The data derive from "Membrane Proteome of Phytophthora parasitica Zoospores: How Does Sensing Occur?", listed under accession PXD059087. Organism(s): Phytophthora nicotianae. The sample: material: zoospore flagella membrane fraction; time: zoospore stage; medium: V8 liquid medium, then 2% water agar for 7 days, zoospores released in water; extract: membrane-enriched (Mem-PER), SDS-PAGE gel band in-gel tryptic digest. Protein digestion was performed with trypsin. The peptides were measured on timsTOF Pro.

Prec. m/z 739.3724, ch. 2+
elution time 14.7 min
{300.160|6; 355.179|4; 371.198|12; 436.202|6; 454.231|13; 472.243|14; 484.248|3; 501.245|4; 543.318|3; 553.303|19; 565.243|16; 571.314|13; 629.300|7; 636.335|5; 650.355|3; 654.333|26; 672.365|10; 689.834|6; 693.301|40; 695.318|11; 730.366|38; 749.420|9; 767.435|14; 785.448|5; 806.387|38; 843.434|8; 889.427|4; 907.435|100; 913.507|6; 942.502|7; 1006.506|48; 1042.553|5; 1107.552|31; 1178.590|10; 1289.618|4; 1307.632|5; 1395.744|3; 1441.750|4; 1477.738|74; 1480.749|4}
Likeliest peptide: VAEATVTIQEGM[Oxidation]GR (99%)
Mods: oxidation on M12 | Molecular formula: C60H104N18O23S | Calculated mass: 1476.7242 Da | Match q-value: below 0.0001
Peak assignments: 300.160 b3; 371.198 b4; 436.202 y4; 454.231 b5-H2O; 472.243 b5; 501.245 y5-CH4SO; 543.318 a6; 553.303 b6-H2O; 565.243 y5; 571.314 b6; 629.300 y6-CH4SO; 672.365 b7; 689.834 y13++; 693.301 y6; 730.366 precursor-H2O++; 767.435 b8-H2O; 785.448 b8; 806.387 y7; 843.434 y8-CH4SO; 889.427 y8-H2O; 907.435 y8; 913.507 b9; 942.502 y9-CH4SO; 1006.506 y9; 1042.553 b10; 1107.552 y10; 1178.590 y11; 1289.618 y12-H2O; 1307.632 y12; 1477.738 precursor